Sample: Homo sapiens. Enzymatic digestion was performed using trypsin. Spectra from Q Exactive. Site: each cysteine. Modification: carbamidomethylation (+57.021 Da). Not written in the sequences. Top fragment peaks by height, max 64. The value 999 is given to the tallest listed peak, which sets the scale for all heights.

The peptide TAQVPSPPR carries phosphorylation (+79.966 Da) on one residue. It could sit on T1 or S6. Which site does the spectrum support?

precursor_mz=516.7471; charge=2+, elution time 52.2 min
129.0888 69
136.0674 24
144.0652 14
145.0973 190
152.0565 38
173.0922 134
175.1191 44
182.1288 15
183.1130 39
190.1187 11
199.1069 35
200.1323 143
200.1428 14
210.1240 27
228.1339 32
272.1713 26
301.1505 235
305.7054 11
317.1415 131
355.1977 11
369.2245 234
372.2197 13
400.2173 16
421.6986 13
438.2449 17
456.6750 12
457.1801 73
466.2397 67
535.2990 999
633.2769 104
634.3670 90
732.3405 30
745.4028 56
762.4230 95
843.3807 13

For b2 at 173.0922, b3 at 301.1505 and y5++ at 317.1415, S6 gives a match and placement on T1 gives none. site: S6 | peptide: TAQVPS[Phospho]PPR.

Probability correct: 99%
Fragment ions: y1 +R 175.1191 | y2 +P 272.1713 | y3 +P 369.2245 | y5 +PS[Phospho] 633.2769 | y5++ 317.1415 | y6 +V 732.3405 | b2 +TA 173.0922 | b3 +Q 301.1505 | b4 +V 400.2173 | y4-H3PO4 438.2449 | y5-H3PO4 535.2990 | y6-H3PO4 634.3670 | y7-H3PO4 762.4230 | y7-NH3 843.3807 | y7-H2O++ 421.6986 | a2 145.0973 | internal QV 228.1339